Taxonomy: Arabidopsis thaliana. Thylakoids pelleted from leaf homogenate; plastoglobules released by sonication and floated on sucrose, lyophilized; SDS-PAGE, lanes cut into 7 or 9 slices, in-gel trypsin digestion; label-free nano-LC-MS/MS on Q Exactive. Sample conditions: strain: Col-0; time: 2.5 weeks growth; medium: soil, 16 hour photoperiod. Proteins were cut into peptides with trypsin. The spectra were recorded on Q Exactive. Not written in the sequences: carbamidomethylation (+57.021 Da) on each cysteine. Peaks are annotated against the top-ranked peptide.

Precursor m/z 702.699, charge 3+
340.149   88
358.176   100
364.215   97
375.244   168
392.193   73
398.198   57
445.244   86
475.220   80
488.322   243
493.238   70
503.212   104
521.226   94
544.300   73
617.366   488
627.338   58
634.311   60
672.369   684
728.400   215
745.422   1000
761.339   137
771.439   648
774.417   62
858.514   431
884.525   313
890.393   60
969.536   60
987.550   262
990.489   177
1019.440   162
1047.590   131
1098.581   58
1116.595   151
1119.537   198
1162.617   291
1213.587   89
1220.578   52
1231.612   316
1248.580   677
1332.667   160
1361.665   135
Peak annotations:
mz,ion
488.322,y4
617.366,y5 +E
745.422,y6 +Q
858.514,y7 +I
987.550,y8 +E
1116.595,y9 +E
1231.612,y10 +D
1332.667,y11 +T
774.417,b7
990.489,b9 +TD
1119.537,b10 +E
1248.580,b11 +E
1361.665,b12 +I
728.400,y6-NH3
364.215,y6-H2O^2+
969.536,y8-H2O
1098.581,y9-H2O
1220.578,a11
Best match: TKPSVNFTDEEIQELTVR [0.99]
Mods: none; Theoretical neutral mass: 2105.0641 Da; Share of listed intensity explained: 57%; Bonds covered: 8 of 17; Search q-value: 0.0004; Order taken from the database: T1-F7, L15-R18